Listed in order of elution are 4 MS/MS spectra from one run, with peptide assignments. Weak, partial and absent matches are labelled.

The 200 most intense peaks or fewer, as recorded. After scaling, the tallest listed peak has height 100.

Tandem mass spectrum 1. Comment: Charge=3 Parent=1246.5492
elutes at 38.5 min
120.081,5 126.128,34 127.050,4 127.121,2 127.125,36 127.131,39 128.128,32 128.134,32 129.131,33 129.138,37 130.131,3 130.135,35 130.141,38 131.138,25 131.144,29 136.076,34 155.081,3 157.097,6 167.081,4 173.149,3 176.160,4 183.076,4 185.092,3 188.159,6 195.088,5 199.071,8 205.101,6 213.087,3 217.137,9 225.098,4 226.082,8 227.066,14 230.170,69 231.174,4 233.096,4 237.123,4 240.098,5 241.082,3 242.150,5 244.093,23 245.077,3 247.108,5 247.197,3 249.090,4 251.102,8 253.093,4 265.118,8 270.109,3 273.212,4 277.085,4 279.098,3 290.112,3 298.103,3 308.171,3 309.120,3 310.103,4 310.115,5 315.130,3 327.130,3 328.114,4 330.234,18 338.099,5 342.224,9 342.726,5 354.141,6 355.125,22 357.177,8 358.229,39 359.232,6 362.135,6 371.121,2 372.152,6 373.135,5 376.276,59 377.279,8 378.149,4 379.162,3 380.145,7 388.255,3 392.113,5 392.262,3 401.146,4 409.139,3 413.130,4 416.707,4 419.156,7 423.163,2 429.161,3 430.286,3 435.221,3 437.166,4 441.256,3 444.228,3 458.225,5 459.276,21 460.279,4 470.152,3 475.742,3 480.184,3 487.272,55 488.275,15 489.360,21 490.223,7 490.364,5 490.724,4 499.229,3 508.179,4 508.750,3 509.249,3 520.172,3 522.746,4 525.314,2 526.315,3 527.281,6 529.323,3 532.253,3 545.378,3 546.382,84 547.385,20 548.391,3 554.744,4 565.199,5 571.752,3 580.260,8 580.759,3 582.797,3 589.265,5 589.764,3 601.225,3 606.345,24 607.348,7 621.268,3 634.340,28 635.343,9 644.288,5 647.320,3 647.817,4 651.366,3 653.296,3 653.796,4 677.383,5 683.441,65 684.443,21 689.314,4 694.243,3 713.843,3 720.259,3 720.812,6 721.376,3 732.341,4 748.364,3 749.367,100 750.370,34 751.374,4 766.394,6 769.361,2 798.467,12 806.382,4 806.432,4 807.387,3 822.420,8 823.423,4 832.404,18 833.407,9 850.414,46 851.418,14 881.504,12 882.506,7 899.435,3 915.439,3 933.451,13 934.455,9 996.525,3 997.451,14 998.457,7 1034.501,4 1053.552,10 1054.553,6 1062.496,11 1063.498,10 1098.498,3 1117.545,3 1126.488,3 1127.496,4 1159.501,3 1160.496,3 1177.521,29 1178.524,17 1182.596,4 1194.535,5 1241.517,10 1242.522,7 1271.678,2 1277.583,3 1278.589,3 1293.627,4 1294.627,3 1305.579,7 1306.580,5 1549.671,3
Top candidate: [TMT6plex]-QEFDTM[Oxidation]EDQAGDYTMLQDQEGDM[Oxidation]DHGLK[TMT6plex]
Confidence: toss-up, 45%
Also possible: [TMT6plex]-QEFDTM[Oxidation]EDQAGDYTM[Oxidation]LQDQEGDMDHGLK[TMT6plex] - toss-up, 40%
The doubt is over which residue is modified.
Fragment assignments, taking the likeliest candidate: imm. F (120.081); reporter (126.128); reporter (127.121); reporter (127.125); reporter (127.131); reporter (128.128); reporter (128.134); reporter (129.131); reporter (129.138); reporter (130.131); reporter (130.135); reporter (130.141); reporter (131.138); reporter (131.144); imm. Y (136.076); int HG (195.088); int TM-CO (205.101); int DH-CO (225.098); int ED-H2O (227.066); intact tag (230.170); intact tag iso1 (231.174); int TM (233.096); int YT-CO (237.123); int LQ (242.150); int DQ (244.093); int ED (245.077); int YT-H2O (247.108); int TM[Oxidation] (249.090); int DY-CO (251.102); int DH (253.093); int YT (265.118); int M[Oxidation]E (277.085); int DY (279.098); int HGL (308.171); int DHG (310.115); int DQA (315.130); a1 (330.234); y4 2+ (342.224); y4 2+ iso1 (342.726); int EDQ-H2O (355.125); int LQD (357.177); b1 (358.229); b1 iso1 (359.232); int DYT-H2O (362.135); int QDQ (372.152); int EDQ (373.135); y1 (376.276); y1 iso1 (377.279); int DYT (380.145); int M[Oxidation]ED (392.113); int GDYT (437.166); a2 (459.276); a2 iso1 (460.279); b2 (487.272); b2 iso1 (488.275); y2 (489.360); y2 iso1 (490.364); int M[Oxidation]EDQ (520.172); y3 (546.382); y3 iso1 (547.385); y3 iso2 (548.391); a3 (606.345); a3 iso1 (607.348); b3 (634.340); b3 iso1 (635.343); y4 (683.441); y4 iso1 (684.443); a4 (721.376); b4-NH3 (732.341); b4 (749.367); b4 iso1 (750.370); b4 iso2 (751.374); y5 (798.467); a5 (822.420); a5 iso1 (823.423); b5-H2O (832.404); b5-H2O iso1 (833.407); b5 (850.414); b5 iso1 (851.418); y6-CH4SO (881.504); y6-CH4SO iso1 (882.506); b6-CH4SO (933.451); b6-CH4SO iso1 (934.455); b6 (997.451); b6 iso1 (998.457); y8-CH4SO (1053.552); y8-CH4SO iso1 (1054.553); b7-CH4SO (1062.496); b7-CH4SO iso1 (1063.498); a7 (1098.498); y8 (1117.545); b7 (1126.488); b7 iso1 (1127.496); b8-CH4SO (1177.521); b8-CH4SO iso1 (1178.524); y9-CH4SO (1182.596); b8 (1241.517); b8 iso1 (1242.522); b9-CH4SO (1305.579); b9-CH4SO iso1 (1306.580)

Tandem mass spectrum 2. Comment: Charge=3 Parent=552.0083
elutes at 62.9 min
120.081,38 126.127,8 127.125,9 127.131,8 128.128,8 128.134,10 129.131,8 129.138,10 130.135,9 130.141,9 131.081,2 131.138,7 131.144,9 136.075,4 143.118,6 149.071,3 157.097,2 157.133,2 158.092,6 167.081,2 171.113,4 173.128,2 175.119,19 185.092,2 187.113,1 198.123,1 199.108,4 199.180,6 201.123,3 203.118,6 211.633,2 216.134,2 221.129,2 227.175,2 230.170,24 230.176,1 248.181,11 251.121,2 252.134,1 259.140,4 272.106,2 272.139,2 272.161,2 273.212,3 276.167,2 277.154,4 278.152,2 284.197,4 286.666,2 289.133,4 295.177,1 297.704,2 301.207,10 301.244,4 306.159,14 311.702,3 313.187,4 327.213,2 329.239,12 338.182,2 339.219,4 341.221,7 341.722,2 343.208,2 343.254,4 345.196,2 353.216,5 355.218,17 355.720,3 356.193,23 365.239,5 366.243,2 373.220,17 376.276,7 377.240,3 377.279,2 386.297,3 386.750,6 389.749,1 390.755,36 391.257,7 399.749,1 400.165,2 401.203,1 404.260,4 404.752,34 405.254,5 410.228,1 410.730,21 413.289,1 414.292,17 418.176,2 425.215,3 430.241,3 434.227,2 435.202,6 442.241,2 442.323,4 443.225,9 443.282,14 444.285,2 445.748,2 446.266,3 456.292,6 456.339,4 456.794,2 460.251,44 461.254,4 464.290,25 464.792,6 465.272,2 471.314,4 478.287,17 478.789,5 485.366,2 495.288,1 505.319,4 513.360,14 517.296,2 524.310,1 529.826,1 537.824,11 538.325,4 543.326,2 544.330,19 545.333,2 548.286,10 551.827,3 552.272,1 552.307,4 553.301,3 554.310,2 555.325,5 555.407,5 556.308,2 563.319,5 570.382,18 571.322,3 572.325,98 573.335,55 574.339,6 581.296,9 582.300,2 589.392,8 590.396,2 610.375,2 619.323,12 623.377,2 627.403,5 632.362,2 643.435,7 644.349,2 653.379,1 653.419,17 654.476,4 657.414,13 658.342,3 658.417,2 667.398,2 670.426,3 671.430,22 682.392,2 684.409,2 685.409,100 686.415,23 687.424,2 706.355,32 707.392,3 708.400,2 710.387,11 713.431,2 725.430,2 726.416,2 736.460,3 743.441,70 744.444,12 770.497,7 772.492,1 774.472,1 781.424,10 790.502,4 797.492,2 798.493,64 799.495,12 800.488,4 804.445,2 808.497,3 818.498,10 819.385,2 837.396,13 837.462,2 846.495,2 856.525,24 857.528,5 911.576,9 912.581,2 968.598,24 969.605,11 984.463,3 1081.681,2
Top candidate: [TMT6plex]-VNELLLGILSPTR
Confidence: near certain, 99%
Also possible: none
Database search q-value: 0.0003
Fragment assignments: reporter (126.127); reporter (127.125); reporter (127.131); reporter (128.128); reporter (128.134); reporter (129.131); reporter (129.138); reporter (130.135); reporter (130.141); reporter (131.138); reporter (131.144); int LG-CO (143.118); int SP-CO (157.097); y1-NH3 (158.092); int SP-H2O (167.081); int LG (171.113); int LS-CO (173.128); y1 (175.119); int SP (185.092); y3 2+ (187.113); int PT (199.108); int LL-CO (199.180); int LS (201.123); int LL (227.175); intact tag (230.170); y2-NH3 (259.140); y2 (276.167); int LLG (284.197); a1 (301.244); b1 (329.239); y3-NH3 (356.193); y3 (373.220); y4-H2O (442.241); y4-NH3 (443.225); b2 (443.282); b2 iso1 (444.285); y4 (460.251); y4 iso1 (461.254); a3 (544.330); a3 iso1 (545.333); y5-H2O (555.325); y5-NH3 (556.308); b3 (572.325); a4 (657.414); a4 iso1 (658.417); b4-H2O (667.398); b4 (685.409); b4 iso1 (686.415); b4 iso2 (687.424); y7-H2O (725.430); y7-NH3 (726.416); y7 (743.441); y7 iso1 (744.444); a5 (770.497); b5 (798.493); b5 iso1 (799.495); y8 (856.525); y8 iso1 (857.528); b6 (911.576); b6 iso1 (912.581); b7 (968.598); b7 iso1 (969.605); b8 (1081.681)

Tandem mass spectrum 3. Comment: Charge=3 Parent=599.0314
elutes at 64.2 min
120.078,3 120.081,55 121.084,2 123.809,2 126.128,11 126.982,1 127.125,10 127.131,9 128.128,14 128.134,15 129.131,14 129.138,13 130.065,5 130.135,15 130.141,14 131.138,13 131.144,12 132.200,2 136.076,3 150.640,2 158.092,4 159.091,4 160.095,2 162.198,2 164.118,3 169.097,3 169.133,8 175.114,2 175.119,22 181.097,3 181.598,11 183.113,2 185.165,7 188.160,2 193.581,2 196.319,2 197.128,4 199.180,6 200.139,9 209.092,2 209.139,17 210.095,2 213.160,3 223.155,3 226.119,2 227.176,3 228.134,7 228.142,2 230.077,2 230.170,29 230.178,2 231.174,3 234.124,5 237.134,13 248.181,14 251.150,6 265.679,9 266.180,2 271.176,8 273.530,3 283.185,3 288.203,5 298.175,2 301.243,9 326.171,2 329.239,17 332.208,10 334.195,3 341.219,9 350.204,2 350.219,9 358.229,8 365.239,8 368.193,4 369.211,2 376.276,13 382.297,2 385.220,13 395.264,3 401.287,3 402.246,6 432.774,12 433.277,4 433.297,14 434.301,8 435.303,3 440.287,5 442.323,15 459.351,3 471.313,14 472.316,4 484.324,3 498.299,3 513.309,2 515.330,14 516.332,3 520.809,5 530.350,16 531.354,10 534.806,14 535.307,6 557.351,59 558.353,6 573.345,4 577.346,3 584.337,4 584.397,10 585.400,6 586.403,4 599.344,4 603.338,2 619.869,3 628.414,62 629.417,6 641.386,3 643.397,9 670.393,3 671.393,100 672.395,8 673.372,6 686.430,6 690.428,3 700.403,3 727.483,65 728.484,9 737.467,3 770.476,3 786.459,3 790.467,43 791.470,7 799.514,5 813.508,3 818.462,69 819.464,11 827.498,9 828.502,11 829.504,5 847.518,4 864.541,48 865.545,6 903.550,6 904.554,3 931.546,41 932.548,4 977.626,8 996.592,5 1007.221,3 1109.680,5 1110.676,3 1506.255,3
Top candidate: [TMT6plex]-VLDNFLHVLINIR
Confidence: near certain, 99%
Also possible: none
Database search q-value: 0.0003
Fragment assignments: imm. F (120.081); imm. F iso1 (121.084); reporter (126.128); reporter (127.125); reporter (127.131); reporter (128.128); reporter (128.134); reporter (129.131); reporter (129.138); reporter (130.135); reporter (130.141); reporter (131.138); reporter (131.144); y1-NH3 (158.092); y1 (175.119); int VL-CO (185.165); int LI-CO (199.180); int IN-CO (200.139); int HV-CO (209.139); int VL (213.160); int LH-CO (223.155); int LI (227.176); int IN (228.134); int DN (230.077); intact tag (230.170); intact tag iso1 (231.174); int HV (237.134); int LH (251.150); y2-NH3 (271.176); y2 (288.203); a1 (301.243); b1 (329.239); int LIN (341.219); int LHV (350.219); y3-NH3 (385.220); y3 (402.246); y7 2+ (432.774); y7 2+ iso1 (433.277); int VLIN (440.287); b2 (442.323); y4-NH3 (498.299); y4 (515.330); y4 iso1 (516.332); b7 2+ (534.806); b7 2+ iso1 (535.307); b3 (557.351); b3 iso1 (558.353); b8 2+ (584.337); y10 2+ (619.869); y5 (628.414); y5 iso1 (629.417); a4 (643.397); b4 (671.393); b4 iso1 (672.395); y6 (727.483); y6 iso1 (728.484); a5 (790.467); a5 iso1 (791.470); b5 (818.462); b5 iso1 (819.464); y7-NH3 (847.518); y7 (864.541); y7 iso1 (865.545); a6 (903.550); a6 iso1 (904.554); b6 (931.546); b6 iso1 (932.548); y8 (977.626)

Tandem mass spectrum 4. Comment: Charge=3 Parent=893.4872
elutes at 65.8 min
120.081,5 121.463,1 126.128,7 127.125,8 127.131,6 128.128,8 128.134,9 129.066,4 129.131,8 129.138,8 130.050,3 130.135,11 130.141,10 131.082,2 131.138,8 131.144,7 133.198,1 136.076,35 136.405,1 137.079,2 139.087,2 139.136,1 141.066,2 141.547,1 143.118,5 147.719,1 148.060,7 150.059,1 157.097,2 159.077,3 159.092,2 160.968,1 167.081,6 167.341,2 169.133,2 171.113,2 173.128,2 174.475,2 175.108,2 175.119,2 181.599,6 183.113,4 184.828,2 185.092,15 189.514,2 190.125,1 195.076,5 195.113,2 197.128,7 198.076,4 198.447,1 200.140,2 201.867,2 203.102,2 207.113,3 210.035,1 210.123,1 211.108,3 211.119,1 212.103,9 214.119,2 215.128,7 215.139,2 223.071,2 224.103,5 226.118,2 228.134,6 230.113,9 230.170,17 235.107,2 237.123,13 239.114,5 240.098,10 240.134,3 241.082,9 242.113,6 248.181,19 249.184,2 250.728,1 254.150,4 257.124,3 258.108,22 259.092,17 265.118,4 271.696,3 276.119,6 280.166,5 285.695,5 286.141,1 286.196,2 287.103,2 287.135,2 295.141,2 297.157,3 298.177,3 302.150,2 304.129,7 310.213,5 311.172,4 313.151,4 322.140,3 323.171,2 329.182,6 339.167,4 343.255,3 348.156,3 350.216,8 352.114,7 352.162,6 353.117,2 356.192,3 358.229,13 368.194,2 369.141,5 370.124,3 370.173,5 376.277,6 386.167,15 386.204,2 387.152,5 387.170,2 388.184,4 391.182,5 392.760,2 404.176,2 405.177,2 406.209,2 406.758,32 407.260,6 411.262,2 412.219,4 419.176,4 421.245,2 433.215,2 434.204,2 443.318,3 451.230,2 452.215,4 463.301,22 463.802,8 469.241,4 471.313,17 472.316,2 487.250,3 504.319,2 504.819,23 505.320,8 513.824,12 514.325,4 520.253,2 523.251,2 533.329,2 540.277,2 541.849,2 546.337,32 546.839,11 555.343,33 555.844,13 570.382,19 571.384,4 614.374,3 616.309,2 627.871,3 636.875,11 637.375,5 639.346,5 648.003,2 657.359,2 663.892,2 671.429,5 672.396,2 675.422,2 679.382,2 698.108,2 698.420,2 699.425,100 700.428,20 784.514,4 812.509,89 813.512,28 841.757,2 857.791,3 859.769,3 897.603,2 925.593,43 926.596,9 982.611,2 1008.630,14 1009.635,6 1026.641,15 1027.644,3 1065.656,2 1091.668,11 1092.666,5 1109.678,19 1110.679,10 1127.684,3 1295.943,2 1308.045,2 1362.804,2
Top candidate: [TMT6plex]-QIVEILTTYASAVGIGTTQVQQE
Confidence: near certain, 99%
Also possible: none
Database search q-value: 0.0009
Fragment assignments: reporter (126.128); reporter (127.125); reporter (127.131); reporter (128.128); reporter (128.134); reporter (129.131); reporter (129.138); y1-H2O (130.050); reporter (130.135); reporter (130.141); int AS-CO (131.082); reporter (131.138); reporter (131.144); imm. Y (136.076); imm. Y iso1 (137.079); int AS-H2O (141.066); int AV-CO (143.118); y1 (148.060); int VG (157.097); int AS (159.077); int AV (171.113); int TT-CO (175.108); int TT-H2O (185.092); int LT-H2O (197.128); int QV-CO (200.140); int TT (203.102); int YA-CO (207.113); int TQ-H2O (212.103); int LT (215.139); int QV (228.134); int TQ (230.113); intact tag (230.170); int YA (235.107); int TY-CO (237.123); int QQ (257.124); y2-H2O (258.108); y2-NH3 (259.092); int TY (265.118); y2 (276.119); int YAS-H2O (304.129); int TQV-H2O (311.172); int YAS (322.140); int TQV (329.182); int QVQ (356.192); b1 (358.229); y3-H2O (386.167); y3-NH3 (387.152); y3-H2O iso1 (387.170); int GTTQ (388.184); y3 (404.176); a2 (443.318); b2 (471.313); b2 iso1 (472.316); b3 (570.382); b3 iso1 (571.384); a4 (671.429); b4 (699.425); b4 iso1 (700.428); a5 (784.514); b5 (812.509); b5 iso1 (813.512); a6 (897.603); b6 (925.593); b6 iso1 (926.596); b7-H2O (1008.630); b7-H2O iso1 (1009.635); b7 (1026.641); b7 iso1 (1027.644); b8-H2O (1109.678); b8-H2O iso1 (1110.679); b8 (1127.684)

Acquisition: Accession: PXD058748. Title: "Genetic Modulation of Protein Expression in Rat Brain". The material is from Rattus norvegicus. Experimental condition: material: whole brain. Proteins were proteolysed with trypsin. MS instrument: Orbitrap Fusion | fragmentation: HCD.